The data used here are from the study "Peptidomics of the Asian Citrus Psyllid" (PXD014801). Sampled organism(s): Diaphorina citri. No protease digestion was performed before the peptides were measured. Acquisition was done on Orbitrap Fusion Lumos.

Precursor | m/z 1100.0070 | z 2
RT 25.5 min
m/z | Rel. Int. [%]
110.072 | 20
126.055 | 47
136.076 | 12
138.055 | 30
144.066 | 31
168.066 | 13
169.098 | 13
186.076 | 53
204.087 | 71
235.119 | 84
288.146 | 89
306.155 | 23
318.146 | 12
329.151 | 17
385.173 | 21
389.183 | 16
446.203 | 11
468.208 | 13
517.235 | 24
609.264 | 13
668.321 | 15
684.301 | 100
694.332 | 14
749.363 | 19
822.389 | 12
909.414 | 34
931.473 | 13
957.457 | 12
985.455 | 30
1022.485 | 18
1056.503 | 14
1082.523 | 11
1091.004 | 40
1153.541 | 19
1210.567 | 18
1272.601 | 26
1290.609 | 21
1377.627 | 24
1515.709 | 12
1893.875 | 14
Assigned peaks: 684.301: y_7, 909.414: y_9 +PQ, 1377.627: y_13, 1893.875: y_18, 235.119: b_2 +HP, 306.155: b_3 +A, 694.332: b_7, 822.389: b_8 +Q, 1153.541: b_11 +PAY, 1290.609: b_12 +H, 1515.709: b_14 +PQ, 288.146: b_3-H2O, 1272.601: b_12-H2O, 749.363: b_14-H2O(2+), 1091.004: precursor-H2O(2+), 169.098: PA internal, 318.146: PGY internal, 389.183: PAYG internal, 446.203: YGQP internal, 609.264: PGYAGY internal, 110.072: imm. H, 136.076: imm. Y
Candidates, best first:
#1 HPAPAYGQPAYHPQPGYAGYG: high
Monoisotopic mass: 2197.9970 Da | Share of listed intensity explained: 58% | Cleavages seen: 7 of 20 | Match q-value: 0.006 | Precursor neutral mass: 2197.999 Da